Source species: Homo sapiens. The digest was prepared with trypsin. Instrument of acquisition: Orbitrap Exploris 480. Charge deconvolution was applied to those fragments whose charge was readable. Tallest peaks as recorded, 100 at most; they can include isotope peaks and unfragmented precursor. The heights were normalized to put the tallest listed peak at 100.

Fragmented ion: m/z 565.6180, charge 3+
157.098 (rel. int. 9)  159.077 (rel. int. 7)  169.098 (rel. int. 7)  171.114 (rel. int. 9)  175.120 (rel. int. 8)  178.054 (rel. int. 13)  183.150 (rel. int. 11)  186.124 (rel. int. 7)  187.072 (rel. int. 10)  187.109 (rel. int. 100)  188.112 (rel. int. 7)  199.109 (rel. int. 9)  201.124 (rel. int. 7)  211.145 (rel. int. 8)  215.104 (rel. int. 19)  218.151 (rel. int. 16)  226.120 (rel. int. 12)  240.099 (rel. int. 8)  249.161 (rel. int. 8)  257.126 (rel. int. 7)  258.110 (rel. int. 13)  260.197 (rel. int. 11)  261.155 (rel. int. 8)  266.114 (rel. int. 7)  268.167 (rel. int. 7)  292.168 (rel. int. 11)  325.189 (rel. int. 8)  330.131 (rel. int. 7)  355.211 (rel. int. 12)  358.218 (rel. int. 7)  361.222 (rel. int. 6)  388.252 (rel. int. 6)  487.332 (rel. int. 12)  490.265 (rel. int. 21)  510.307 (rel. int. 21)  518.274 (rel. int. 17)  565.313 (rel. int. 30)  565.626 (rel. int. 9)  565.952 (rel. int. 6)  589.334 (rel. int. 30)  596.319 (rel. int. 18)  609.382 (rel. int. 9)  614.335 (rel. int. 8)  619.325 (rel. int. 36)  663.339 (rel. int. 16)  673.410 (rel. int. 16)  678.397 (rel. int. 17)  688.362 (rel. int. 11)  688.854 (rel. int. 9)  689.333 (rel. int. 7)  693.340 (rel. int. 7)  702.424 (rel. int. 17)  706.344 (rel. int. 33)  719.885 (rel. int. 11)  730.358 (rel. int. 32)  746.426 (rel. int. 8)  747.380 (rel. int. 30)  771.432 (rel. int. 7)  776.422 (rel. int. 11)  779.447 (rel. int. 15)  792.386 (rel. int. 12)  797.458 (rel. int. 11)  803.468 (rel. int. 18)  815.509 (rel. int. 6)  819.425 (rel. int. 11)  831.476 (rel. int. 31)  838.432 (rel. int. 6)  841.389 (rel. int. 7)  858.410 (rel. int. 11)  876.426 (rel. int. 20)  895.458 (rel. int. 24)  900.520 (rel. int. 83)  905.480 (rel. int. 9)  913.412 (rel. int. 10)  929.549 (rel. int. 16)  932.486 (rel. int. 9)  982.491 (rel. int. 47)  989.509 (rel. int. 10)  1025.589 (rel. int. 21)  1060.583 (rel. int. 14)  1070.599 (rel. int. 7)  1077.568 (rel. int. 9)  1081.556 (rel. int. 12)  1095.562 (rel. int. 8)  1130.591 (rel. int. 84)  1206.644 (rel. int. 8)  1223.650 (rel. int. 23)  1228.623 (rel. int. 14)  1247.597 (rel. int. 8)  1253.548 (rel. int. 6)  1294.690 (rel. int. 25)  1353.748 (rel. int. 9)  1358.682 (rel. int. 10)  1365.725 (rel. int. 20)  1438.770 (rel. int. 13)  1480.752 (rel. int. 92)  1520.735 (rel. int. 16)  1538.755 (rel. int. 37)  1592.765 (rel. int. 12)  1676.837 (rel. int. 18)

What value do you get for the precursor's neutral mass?
With 1.00728 as the proton mass, (m/z − 1.00728) × 3 = 1693.832 Da.

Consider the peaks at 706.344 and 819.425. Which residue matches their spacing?
It works out to 113.081, which fits leucine or isoleucine (L/I) (residue mass 113.084).

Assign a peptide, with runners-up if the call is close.
(+43.01)-LYKEELEQTYHAK
Confidence: 0.85
Close rivals: none of these (prob. 0.15)

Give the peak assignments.
157.098 is b1 | 201.124 is y2-NH3 | 218.151 is y2 | 292.168 is a2 | 355.211 is y3 | 518.274 is y4 | 619.325 is y5 | 706.344 is b5 | 730.358 is y6-NH3 | 747.380 is y6 | 819.425 is b6 | 858.410 is y7-H2O | 876.426 is y7 | 989.509 is y8 | 1247.597 is y10 | 1520.735 is y12-H2O | 1538.755 is y12